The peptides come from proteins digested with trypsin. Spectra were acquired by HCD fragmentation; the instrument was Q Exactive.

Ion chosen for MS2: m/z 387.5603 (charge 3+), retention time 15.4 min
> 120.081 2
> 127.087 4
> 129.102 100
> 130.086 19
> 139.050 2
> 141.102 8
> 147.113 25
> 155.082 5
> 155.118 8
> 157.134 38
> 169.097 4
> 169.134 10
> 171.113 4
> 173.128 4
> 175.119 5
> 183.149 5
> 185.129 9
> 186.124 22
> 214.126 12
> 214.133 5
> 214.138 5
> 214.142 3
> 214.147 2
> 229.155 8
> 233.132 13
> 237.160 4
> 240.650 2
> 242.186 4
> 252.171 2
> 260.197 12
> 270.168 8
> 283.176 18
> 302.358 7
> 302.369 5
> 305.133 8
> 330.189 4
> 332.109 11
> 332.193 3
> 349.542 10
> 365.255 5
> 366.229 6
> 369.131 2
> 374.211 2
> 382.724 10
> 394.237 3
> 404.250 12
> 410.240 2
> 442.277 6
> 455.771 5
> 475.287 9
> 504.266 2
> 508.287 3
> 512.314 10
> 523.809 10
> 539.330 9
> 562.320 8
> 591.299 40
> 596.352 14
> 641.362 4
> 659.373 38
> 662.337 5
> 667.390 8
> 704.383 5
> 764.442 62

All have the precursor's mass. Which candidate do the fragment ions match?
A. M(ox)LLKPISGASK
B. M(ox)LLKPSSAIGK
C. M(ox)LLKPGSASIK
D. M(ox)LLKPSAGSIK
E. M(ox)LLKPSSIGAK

Selected: D, M(ox)LLKPSAGSIK.

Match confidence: 90%
Fragment matches: [(129.102, "y1-H2O"), (130.086, "y1-NH3"), (147.113, "y1"), (233.132, "a2"), (242.186, "y2-H2O"), (260.197, "y2"), (330.189, "y7(2+)"), (366.229, "precursor-CH4SO(3+)"), (374.211, "b3"), (394.237, "y8(2+)"), (404.250, "y4"), (475.287, "y5"), (562.320, "y6"), (641.362, "y7-H2O"), (659.373, "y7")]